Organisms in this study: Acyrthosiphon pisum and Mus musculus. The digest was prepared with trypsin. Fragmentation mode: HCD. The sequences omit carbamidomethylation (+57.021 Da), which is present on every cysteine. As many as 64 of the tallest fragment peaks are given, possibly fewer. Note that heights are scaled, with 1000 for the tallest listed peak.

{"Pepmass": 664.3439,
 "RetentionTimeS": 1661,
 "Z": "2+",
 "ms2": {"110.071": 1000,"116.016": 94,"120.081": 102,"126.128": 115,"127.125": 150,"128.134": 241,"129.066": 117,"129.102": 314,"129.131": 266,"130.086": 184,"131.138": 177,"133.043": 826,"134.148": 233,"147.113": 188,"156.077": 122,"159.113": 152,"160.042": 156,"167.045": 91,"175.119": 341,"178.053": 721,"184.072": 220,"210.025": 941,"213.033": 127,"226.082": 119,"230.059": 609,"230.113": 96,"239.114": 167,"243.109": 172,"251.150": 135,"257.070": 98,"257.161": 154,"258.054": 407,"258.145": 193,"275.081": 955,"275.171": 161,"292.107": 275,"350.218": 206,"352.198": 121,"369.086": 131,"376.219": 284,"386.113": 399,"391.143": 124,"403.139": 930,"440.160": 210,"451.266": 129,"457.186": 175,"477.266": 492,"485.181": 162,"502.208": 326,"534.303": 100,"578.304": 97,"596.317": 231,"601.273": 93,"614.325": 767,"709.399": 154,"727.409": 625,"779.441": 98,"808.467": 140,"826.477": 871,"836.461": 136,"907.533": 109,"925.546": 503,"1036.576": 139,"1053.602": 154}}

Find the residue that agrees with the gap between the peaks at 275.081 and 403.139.
Subtraction gives 128.058, which matches the residue mass of glutamine (Q) (128.059).

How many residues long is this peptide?
Residues: 11.

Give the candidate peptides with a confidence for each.
CNQVVLHTTQK
Probability: 0.99

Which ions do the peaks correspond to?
{"110.071": "imm H", "129.102": "y1-H2O+", "130.086": "y1-NH3+", "133.043": "a1+", "147.113": "y1+", "230.113": "internal TQ", "239.114": "internal HT", "243.109": "internal NQ", "251.150": "internal LH", "257.070": "b2-H2O+", "257.161": "y2-H2O+", "258.054": "b2-NH3+", "258.145": "y2-NH3+", "275.081": "b2+", "275.171": "y2+", "350.218": "internal VLH", "352.198": "internal LHT", "376.219": "y3+", "386.113": "b3-NH3+", "403.139": "b3+", "451.266": "internal VLHT", "477.266": "y4+", "485.181": "b4-NH3+", "502.208": "b4+", "596.317": "y5-H2O+", "601.273": "b5+", "614.325": "y5+", "709.399": "y6-H2O+", "727.409": "y6+", "808.467": "y7-H2O+", "826.477": "y7+", "907.533": "y8-H2O+", "925.546": "y8+", "1036.576": "y9-NH3+", "1053.602": "y9+"}

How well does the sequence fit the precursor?
With a calculated m/z of 664.3430, the error comes to +1.4 ppm.